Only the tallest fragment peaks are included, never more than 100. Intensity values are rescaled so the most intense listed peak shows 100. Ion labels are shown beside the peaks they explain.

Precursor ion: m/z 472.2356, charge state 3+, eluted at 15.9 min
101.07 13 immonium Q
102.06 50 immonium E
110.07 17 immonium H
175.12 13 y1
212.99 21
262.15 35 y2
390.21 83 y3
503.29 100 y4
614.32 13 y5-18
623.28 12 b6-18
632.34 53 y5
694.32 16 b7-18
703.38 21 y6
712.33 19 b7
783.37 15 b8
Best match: VTHSESAAELQSR
Confidence: high
Formula: C57H95N19O23
Theoretical neutral mass: 1413.6848 Da
Precursor error: +0.1 ppm
Backbone bonds with an ion: 6 of 12
Protein: Formyltetrahydrofolate deformylase (purU, A0ACD4B4R7)
Residues: 240-252
Observed mass: 1413.685 Da

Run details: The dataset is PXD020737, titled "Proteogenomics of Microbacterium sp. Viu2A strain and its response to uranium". The origin of the sample is Microbacterium sp. Recorded for this sample: strain: Viu2A. The digest was prepared with trypsin. Instrument of acquisition: Q Exactive HF.